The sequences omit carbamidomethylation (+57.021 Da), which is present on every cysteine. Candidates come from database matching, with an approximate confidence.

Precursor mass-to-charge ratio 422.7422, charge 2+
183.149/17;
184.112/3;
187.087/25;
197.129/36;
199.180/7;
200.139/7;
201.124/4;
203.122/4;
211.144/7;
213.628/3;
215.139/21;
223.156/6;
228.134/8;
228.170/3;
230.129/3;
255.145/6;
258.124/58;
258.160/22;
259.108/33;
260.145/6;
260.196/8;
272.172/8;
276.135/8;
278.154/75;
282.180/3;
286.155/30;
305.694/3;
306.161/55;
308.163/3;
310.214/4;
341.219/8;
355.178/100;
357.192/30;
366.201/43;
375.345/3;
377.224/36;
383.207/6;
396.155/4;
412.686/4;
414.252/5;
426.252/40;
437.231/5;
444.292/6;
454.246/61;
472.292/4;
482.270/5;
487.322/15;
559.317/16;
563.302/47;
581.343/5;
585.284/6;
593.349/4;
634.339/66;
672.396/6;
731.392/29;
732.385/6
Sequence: LPAWVMK
P(correct): 0.98
Modified residues: none; Chemical formula: C41H65N9O8S; Monoisotopic mass: 843.4677 Da; Precursor error: +2.6 ppm; Bonds covered: 5 of 6; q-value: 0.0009; Measured neutral mass: 843.470 Da
Peak identities:
| m/z | ion |
|---|---|
| 183.149 | a2 |
| 211.144 | b2 |
| 260.145 | y2-H2O |
| 278.154 | y2 |
| 282.180 | b3 |
| 355.178 | internal-PAW |
| 357.192 | internal-AWV |
| 366.201 | y6++ |
| 377.224 | y3 |
| 454.246 | internal-PAWV |
| 563.302 | y4 |
| 585.284 | internal-PAWVM |
| 634.339 | y5 |
| 731.392 | y6 |

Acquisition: The protease here was trypsin. Acquisition: HCD on Q Exactive.